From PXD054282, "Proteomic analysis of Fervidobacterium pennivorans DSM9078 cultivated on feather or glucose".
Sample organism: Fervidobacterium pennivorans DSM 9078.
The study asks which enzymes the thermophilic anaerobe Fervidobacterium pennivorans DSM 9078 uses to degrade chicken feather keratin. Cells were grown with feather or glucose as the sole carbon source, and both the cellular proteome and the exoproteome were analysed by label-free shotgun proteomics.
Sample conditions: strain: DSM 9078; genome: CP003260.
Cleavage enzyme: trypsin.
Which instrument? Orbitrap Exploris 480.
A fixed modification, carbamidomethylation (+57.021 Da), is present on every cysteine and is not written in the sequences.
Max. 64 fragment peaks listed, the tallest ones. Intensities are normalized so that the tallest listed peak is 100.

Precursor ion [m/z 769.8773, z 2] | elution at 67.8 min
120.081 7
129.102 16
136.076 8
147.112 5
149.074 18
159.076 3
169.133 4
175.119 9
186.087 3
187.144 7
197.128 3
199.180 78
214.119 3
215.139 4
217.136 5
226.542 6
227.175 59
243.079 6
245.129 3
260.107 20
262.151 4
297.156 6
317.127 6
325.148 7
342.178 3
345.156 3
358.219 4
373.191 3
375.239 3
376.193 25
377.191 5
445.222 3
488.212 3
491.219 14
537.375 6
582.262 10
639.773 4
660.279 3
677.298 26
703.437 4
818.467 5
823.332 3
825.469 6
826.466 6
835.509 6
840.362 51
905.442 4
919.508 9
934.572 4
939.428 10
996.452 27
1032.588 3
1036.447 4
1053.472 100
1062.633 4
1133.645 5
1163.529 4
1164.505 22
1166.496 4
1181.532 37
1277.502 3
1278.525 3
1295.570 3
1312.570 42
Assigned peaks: imm Y = 136.076 | y1 = 175.119 | internal QG = 186.087 | a2 = 199.180 | internal GGV = 214.119 | internal IM-CO = 217.136 | b2 = 227.175 | internal IM = 245.129 | internal MQ = 260.107 | y2 = 262.151 | internal MQG = 317.127 | internal QGGV = 342.178 | b3 = 358.219 | internal IMQ = 373.191 | y3 = 376.193 | y4 = 491.219 | y10-H2O++ = 582.262 | y5 = 677.298 | y6-NH3 = 823.332 | y6 = 840.362 | y7 = 939.428 | y8 = 996.452 | y9-NH3 = 1036.447 | y9 = 1053.472 | y10-H2O = 1163.529 | y10-NH3 = 1164.505 | y10 = 1181.532 | y11 = 1312.570
Suggested sequence: LIMQGGVYWDNSR
Reliability: confident
Precursor mass error: +3.4 ppm; Intensity explained: 76%; Bonds covered: 11 of 12; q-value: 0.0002; Species: Fervidobacterium pennivorans; Neutral mass: 1537.740 Da; Stretches of unproven order: none